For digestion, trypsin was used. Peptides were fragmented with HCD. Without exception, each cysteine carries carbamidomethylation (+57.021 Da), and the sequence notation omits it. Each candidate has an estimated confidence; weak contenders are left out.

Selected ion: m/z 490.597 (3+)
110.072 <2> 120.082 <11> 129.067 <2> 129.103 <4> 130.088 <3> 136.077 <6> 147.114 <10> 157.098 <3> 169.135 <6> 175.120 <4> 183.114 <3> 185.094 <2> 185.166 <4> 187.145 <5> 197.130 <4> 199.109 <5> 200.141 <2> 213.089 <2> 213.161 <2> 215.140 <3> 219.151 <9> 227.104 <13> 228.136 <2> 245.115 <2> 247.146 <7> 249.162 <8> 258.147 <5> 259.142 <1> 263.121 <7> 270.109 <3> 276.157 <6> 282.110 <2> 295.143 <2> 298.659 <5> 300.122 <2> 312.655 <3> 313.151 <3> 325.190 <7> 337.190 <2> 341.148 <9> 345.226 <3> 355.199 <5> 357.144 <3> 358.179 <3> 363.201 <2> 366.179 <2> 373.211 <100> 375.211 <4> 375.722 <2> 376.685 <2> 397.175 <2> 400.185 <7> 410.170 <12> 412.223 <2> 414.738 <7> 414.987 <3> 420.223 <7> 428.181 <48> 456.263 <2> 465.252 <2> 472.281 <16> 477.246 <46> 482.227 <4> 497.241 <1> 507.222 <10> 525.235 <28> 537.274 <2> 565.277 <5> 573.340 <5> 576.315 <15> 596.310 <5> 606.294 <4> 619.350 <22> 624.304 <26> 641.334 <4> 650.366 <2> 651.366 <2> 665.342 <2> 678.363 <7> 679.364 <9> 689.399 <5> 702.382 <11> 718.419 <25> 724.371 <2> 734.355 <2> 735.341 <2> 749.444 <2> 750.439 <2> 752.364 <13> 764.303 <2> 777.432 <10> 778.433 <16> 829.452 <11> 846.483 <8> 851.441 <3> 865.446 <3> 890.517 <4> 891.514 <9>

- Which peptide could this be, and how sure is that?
  1. SPDGAPVQVFVPEK	90%
2. PSDGAPVQVFVPEK	5%
The order of two neighbouring residues is in doubt.

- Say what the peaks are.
  147.114 y1, 276.157 y2, 373.211 y3, 472.281 y4, 619.350 y5, 718.419 y6, 846.483 y7, 185.094 b2, 300.122 b3, 357.144 b4, 428.181 b5, 525.235 b6, 624.304 b7, 752.364 b8, 851.441 b9, 129.103 y1-18, 130.088 y1-17, 258.147 y2-18, 355.199 y3-18, 829.452 y7-17, 414.738 y7-18^2+, 282.110 b3-18, 410.170 b5-18, 507.222 b6-18, 606.294 b7-18, 734.355 b8-18, 735.341 b8-17, 157.098 a2, 400.185 a5, 497.241 a6, 596.310 a7, 724.371 a8, 129.067 GA internal, 169.135 PV-28 internal, 197.130 PV internal, 199.109 PE-28 internal, 200.141 VQ-28 internal, 213.089 PD internal, 219.151 VF-28 internal, 227.104 PE internal, 228.136 VQ internal, 247.146 VF internal, 270.109 PDG internal, 325.190 PVQ internal, 341.148 PDGA internal, 537.274 PDGAPV internal, 120.082 Imm-F

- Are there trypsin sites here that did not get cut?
  It has none.

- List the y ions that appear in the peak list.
  y1, y2, y3, y4, y5, y6 and y7.

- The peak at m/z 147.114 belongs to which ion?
  What appears at m/z 147.114 is y1, namely the last residue (K), charge 1+.

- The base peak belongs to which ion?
  The ion at m/z 373.211 is y3, corresponding to the last 3 residues (PEK), charge 1+.